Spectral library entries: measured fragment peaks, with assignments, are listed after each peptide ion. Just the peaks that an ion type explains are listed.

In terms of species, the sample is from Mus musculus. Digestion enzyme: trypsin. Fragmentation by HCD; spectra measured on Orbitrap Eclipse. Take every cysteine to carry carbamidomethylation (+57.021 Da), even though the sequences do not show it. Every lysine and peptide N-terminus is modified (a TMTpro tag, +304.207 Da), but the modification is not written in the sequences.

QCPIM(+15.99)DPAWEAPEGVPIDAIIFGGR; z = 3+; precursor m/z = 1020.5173
(141.103 6) <int. PA-CO>
(159.092 48) <W immonium>
(169.097 10) <int. PA>
(175.119 7) <y1>
(183.149 20) <int. PI-CO>
(199.108 12) <int. PE-CO>
(211.145 5) <int. PI>
(227.103 20) <int. PE>
(263.070 9) <int. M(+15.99)D>
(272.136 5) <y3-NH3>
(284.125 49) <int. DPA>
(289.162 9) <y3>
(300.156 6) <int. IDA>
(305.215 6) <intact tag>
(316.130 8) <int. WE>
(326.172 19) <int. PID>
(355.177 6) <int. PAW>
(383.193 12) <int. PEGV>
(397.209 32) <int. PIDA>
(405.279 6) <a1>
(419.204 9) <y4-NH3>
(433.274 42) <b1>
(436.231 13) <y4>
(473.207 13) <int. PIM(+15.99)D>
(484.220 7) <int. PAWE>
(510.293 16) <int. PIDAI>
(549.315 16) <y5>
(565.309 14) <a2>
(593.304 75) <b2>
(662.400 5) <y6>
(690.357 5) <b3>
(733.437 69) <y7>
(775.447 24) <a4>
(803.441 47) <b4>
(848.463 11) <y8>
(886.479 11) <b5-CH4SO>
(950.476 18) <b5>
(961.547 6) <y9>
(1001.505 38) <b6-CH4SO>
(1058.600 100) <y10>
(1065.504 47) <b6>
(1157.668 7) <y11>
(1169.594 8) <b8-CH4SO>
(1214.690 19) <y12>
(1233.594 25) <b8>
(1440.786 62) <y14>
(1441.788 67) <y14 isotope>
(1511.822 12) <y15>
(1512.825 12) <y15 isotope>
(1640.866 7) <y16>
Confidence: very strong